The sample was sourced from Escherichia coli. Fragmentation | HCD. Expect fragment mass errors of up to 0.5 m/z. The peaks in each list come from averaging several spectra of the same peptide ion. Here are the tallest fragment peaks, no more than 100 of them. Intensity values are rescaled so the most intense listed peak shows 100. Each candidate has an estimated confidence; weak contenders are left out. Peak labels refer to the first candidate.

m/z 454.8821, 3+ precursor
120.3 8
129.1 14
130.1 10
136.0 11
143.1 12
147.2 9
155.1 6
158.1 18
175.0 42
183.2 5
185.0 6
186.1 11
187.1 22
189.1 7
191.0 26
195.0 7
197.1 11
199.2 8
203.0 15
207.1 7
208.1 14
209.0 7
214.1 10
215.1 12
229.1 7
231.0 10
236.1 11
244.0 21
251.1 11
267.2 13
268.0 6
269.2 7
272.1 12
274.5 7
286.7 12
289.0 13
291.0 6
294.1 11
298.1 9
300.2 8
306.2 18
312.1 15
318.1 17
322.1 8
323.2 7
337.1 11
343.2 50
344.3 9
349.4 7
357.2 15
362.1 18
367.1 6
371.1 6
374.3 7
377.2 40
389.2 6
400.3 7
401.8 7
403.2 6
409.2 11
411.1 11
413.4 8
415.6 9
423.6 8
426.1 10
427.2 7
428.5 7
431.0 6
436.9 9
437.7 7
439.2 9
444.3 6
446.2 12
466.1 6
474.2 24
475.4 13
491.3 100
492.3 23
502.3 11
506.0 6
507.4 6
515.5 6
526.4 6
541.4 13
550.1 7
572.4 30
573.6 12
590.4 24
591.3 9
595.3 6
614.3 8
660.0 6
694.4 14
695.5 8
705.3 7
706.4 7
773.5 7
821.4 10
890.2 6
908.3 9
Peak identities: 175.0 = y1, 306.2 = y2, 377.2 = y3, 189.1 = y3^2+, 491.3 = y4, 590.4 = y5, 705.3 = y6, 215.1 = b2, 343.2 = b3, 773.5 = b7, 436.9 = b8^2+, 158.1 = y1-NH3, 474.2 = y4-NH3, 197.1 = b2-H2O, 187.1 = a2, 492.3 = y4 isotope, 591.3 = y5 isotope
Peptide: VDQLSN(+0.98)DVNAMR
Confidence in the match: more likely than not, 80%
Lower-ranked matches: VDQLSNDVN(+0.98)AMR, less likely, 15%
From protein: Major outer membrane lipoprotein Lpp (lpp, P69776) | Taxon: Escherichia coli